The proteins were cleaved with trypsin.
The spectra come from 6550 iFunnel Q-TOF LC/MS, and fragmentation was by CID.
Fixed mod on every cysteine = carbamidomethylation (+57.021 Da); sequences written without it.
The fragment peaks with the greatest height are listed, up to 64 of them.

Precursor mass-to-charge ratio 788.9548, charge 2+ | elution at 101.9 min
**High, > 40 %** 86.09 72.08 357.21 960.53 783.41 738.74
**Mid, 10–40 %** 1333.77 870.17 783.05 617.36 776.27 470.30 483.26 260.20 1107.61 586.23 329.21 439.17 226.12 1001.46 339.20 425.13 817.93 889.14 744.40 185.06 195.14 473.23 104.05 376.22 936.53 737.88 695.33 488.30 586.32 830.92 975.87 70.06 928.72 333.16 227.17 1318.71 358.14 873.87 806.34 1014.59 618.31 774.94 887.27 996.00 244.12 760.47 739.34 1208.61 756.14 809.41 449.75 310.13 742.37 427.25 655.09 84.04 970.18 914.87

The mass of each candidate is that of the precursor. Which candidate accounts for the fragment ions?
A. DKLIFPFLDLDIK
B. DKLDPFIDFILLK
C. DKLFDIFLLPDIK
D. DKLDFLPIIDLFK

Final answer: A, DKLIFPFLDLDIK. Tally of matched b and y ions: 9 for A, 4 for B, 4 for C and 3 for D.

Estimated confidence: 99%
Fragment assignments: y2 = 260.20, y4 = 488.30, y8 = 960.53, y9 = 1107.61, y11 = 1333.77, b2 = 244.12, b3 = 357.21, b4 = 470.30, b5 = 617.36, b3-H2O = 339.20, int(PFLDL) = 586.32, immonium P = 70.06, immonium L/I = 86.09